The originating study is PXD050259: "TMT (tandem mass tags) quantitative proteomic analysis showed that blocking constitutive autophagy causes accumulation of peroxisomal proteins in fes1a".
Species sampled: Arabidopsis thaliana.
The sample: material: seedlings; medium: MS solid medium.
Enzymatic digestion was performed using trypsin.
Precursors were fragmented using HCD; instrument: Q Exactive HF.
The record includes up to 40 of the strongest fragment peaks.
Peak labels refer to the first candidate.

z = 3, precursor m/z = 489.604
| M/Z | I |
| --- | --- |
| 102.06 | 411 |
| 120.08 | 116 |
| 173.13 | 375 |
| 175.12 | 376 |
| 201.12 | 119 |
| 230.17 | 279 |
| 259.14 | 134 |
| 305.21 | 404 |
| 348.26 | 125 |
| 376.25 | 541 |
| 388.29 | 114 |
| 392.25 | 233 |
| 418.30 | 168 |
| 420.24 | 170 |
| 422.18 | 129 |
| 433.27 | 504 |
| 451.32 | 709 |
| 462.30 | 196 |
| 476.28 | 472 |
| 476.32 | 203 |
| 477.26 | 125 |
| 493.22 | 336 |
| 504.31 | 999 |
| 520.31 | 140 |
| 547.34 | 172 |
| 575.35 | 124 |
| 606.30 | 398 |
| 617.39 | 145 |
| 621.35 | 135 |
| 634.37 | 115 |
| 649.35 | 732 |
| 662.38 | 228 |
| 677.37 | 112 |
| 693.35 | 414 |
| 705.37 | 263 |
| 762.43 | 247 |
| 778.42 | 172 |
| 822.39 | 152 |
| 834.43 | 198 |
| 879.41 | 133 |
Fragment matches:
ion	m/z
b4	649.35
b2	433.27
immonium E	102.06
whole tag	305.21
y5	606.30
y1	175.12
y4	493.22
y6	705.37
b5	762.43
b3	520.31
a4	621.35
y3	422.18
Plausible peptides:
  [+304.2071]-GASEIVLASC[+57.0215]R (confidence 98%)
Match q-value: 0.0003